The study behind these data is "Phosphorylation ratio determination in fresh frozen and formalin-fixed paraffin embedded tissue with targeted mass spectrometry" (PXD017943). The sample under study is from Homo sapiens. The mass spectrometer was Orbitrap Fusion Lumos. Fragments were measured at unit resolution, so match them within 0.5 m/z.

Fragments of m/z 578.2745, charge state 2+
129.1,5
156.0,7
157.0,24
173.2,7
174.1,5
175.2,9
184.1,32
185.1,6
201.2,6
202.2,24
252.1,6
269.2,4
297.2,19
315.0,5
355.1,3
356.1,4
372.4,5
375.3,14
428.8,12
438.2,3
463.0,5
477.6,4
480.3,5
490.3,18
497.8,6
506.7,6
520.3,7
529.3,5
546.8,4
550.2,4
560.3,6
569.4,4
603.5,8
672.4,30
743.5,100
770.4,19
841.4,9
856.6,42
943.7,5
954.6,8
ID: IVSLDSANT[Phospho]R, probability 0.60; or IVSLDS[Phospho]ANTR, probability 0.25
From protein: Ras GTPase-activating protein nGAP (RASAL2, Q9UJF2)
Residues: 1089-1098
Species: Homo sapiens
Neutral mass: 1154.534 Da
Fragment annotation (top candidate): y1 175.2, y5++ 315.0, y3-H3PO4 372.4, y7++ 428.8, precursor-H2O++ 569.4, y6 743.5, y7 856.6, y8 943.7